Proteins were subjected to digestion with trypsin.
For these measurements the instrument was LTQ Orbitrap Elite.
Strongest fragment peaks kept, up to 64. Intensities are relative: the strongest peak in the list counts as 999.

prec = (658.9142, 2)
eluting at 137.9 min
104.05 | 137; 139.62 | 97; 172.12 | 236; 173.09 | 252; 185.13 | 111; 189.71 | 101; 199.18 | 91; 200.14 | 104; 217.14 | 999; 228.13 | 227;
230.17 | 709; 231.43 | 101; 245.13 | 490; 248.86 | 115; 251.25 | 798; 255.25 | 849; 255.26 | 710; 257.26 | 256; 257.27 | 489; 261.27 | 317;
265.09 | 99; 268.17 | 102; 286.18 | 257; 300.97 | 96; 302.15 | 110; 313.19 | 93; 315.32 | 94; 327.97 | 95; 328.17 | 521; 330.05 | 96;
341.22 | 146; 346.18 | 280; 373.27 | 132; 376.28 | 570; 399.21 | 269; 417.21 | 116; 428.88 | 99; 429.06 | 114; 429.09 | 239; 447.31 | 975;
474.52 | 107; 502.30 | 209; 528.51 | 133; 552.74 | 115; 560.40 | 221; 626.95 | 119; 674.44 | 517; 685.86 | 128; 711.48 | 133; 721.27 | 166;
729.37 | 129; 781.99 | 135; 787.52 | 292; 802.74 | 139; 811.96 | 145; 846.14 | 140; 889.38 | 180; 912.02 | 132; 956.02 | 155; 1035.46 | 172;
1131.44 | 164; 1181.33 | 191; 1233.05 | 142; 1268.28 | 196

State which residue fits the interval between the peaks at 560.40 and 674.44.
The gap equals 114.04 and corresponds to asparagine (N), which has a residue mass of 114.04.

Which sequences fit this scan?
MLTALLNIAK[TMT6plex] (prob. 0.99)

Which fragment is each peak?
y1 376.28; y2 447.31; y3 560.40; y4 674.44; y5 787.52; b2 245.13; b3 346.18; b4 417.21; b3-H2O 328.17; b4-H2O 399.21; a2 217.14; internal-LTA-H2O 268.17; internal-LTA 286.18; internal-LLN 341.22; M immonium 104.05; tag ion 230.17